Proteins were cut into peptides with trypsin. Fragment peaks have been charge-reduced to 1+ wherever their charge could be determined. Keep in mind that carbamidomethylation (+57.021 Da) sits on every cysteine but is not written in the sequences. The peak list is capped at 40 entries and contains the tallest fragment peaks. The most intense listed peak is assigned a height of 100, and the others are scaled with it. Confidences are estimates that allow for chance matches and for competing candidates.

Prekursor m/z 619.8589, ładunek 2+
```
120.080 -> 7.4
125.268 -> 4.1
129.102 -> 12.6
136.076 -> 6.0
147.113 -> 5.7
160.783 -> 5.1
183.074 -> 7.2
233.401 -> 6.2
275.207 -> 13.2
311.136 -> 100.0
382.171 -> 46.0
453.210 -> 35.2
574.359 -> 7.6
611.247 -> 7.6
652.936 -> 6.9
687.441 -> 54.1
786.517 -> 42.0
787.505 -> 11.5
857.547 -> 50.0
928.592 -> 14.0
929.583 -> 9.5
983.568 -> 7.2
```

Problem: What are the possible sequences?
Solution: [Gln->pyro-Glu]-QAQAAVLEGIKK (secure, 99%)

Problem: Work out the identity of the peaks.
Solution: 129.10 -> y1-H2O | 147.11 -> y1 | 183.07 -> b2 | 275.21 -> y2 | 311.14 -> b3 | 382.17 -> b4 | 453.21 -> b5 | 574.36 -> y5 | 687.44 -> y6 | 786.52 -> y7 | 857.55 -> y8 | 928.59 -> y9

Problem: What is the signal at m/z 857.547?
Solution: At m/z 857.547: y8, corresponding to the last 8 residues (AVLEGIKK), charge 1+.

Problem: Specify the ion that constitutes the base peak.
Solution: m/z: 311.136 | Ion: b3 | Description: the first 3 residues (QAQ), charge 1+